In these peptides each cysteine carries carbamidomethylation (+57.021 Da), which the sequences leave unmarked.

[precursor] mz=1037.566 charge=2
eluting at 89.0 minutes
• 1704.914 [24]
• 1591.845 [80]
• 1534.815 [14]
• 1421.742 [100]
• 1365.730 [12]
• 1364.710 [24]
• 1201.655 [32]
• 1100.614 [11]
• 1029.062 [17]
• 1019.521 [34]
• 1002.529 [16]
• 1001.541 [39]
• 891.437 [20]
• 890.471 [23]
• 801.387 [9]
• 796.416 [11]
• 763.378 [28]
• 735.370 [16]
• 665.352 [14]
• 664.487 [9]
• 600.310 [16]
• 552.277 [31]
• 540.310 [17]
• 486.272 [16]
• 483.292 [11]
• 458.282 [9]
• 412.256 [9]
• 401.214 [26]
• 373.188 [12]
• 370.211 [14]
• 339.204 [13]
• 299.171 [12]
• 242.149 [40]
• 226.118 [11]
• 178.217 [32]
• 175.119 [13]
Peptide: GAIQLGIGYTVGNLTSKPER
Posterior probability: 99%
PTMs: none
Elemental formula: C91H152N26O29
Share of listed intensity explained: 61%
Bonds covered: 11 of 19
Source protein: Phosphatidylinositol 4-phosphate 5-kinase type-1 beta (PIP5K1B, O14986)
Location: 31-50
Precursor neutral mass: 2073.117 Da
Order not shown by the fragments: G1-I3, G12-K17, P18-E19
Annotation:
m/z 175.119: y_1
m/z 242.149: b_3
m/z 299.171: int. QLG
m/z 370.211: b_4
m/z 401.214: y_3
m/z 412.256: int. IQLG
m/z 483.292: b_5
m/z 540.310: b_6
m/z 796.416: y_15^2+
m/z 1001.541: y_9
m/z 1029.062: prec-17^2+
m/z 1100.614: y_10
m/z 1201.655: y_11
m/z 1364.710: y_12
m/z 1421.742: y_13
m/z 1534.815: y_14
m/z 1591.845: y_15
m/z 1704.914: y_16

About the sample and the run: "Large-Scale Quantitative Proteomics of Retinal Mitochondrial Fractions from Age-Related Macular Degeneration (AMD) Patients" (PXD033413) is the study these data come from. The sample analysed here came from Homo sapiens. Experimental condition: material: retinal pigment epithelium, organelle-enriched fraction; clinical group: no AMD (Minnesota Grading System stage 1). The protein sample was treated with trypsin for digestion. Recorded on Orbitrap Fusion Lumos.